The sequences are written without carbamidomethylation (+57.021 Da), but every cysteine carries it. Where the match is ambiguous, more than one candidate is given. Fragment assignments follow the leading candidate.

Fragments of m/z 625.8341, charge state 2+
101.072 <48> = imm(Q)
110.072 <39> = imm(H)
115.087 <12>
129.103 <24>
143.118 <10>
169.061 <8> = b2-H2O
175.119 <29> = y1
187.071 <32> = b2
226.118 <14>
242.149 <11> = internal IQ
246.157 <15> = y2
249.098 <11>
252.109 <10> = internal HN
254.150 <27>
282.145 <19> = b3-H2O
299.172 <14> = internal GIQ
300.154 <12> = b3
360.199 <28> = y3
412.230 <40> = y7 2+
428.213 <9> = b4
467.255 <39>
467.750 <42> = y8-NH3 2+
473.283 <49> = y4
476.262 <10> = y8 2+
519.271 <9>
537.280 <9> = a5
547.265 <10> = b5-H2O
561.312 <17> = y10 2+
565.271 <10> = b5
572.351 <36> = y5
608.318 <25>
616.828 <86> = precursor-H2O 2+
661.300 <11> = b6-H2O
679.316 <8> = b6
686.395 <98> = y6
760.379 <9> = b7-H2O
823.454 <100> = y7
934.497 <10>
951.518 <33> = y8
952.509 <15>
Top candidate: EGIQHNVLNAR
Chance of being right: 99%
Modified residues: none | Elemental formula: C52H87N19O17 | Error: +0.7 ppm | Source protein: Protein translocase subunit SecA (secA, A1B592) | Position in protein: 462-472 | Species: Paracoccus denitrificans | Stretches of unproven order: none

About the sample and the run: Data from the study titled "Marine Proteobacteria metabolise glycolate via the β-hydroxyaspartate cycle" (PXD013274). The sample was taken from Paracoccus denitrificans PD1222. Protein digestion was performed with trypsin. Measured on Q Exactive.